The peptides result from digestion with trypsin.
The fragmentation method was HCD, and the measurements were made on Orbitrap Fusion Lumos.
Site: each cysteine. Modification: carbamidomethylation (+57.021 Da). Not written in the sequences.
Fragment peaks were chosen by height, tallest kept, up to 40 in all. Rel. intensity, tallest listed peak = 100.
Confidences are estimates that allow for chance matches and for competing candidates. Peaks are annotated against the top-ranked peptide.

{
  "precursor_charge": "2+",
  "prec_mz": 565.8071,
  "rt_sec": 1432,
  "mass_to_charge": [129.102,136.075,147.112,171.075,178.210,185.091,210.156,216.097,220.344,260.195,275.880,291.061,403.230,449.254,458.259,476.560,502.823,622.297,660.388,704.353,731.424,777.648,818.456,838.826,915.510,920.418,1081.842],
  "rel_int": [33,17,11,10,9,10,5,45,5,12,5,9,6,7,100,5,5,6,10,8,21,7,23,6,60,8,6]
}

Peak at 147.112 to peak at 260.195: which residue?
gap=113.083; residue=leucine or isoleucine (L/I); residue mass=113.084

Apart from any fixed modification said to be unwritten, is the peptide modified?
No modifications to list.

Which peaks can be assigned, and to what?
y1 at 147.112 | y2 at 260.195 | y6 at 660.388 | y7 at 731.424 | y8 at 818.456 | y9 at 915.510 | y9²⁺ at 458.259 | b2 at 216.097 | y1-H2O at 129.102 | y9-H2O²⁺ at 449.254 | internal PS at 185.091

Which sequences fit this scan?
TNPSAGTIELK, probability 0.99

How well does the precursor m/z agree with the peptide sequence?
The expected m/z is 565.8062, making the error +1.5 ppm.

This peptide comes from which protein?
DUF2993 domain-containing protein (MSMEI_0901, I7G2Q9), residues 211 to 221.

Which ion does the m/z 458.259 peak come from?
The identity of the m/z 458.259 peak is y9²⁺: the last 9 residues (PSAGTIELK), charge 2+.